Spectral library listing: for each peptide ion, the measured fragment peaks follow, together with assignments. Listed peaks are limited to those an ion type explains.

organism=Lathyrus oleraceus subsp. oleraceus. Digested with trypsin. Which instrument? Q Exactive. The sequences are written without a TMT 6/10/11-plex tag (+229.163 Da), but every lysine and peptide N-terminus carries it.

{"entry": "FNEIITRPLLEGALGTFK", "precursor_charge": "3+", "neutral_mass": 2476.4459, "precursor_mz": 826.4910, "mzs": [120.081, 230.170, 376.275, 377.238, 491.281, 523.344, 592.330, 620.324, 681.413, 733.408, 794.498, 846.492, 922.556, 1086.615, 1374.818, 1555.900, 2477.450], "intensities": [202, 999, 269, 140, 107, 124, 153, 378, 238, 359, 111, 214, 134, 156, 126, 107, 711], "annotation": ["F immonium", "whole tag", "y1", "b1", "b2", "y2", "a3", "b3", "y4", "b4", "y5", "b5", "y7", "b7-NH3", "y11", "b11", "precursor"]}
Assignment confidence: confident, 99%

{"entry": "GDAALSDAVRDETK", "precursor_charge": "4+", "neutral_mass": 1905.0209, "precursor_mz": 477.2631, "mzs": [203.066, 230.170, 274.103, 287.191, 376.275, 402.218, 445.261, 473.256, 516.298, 544.293, 588.356, 606.366, 629.381, 657.377, 721.393, 860.468, 877.494, 976.562, 1047.599, 1162.625, 1231.647, 1249.658, 1344.727, 1362.742], "intensities": [96, 239, 110, 42, 153, 855, 234, 944, 399, 999, 37, 83, 40, 82, 120, 125, 71, 139, 708, 310, 38, 612, 62, 59], "annotation": ["internal SD", "whole tag", "internal SDA", "b1", "y1", "b2", "a3", "b3", "a4", "b4", "y3-H2O", "y3", "a5", "b5", "y4", "y5-NH3", "y5", "y6", "y7", "y8", "y9-H2O", "y9", "y10-H2O", "y10"]}
Assignment confidence: confident, 99%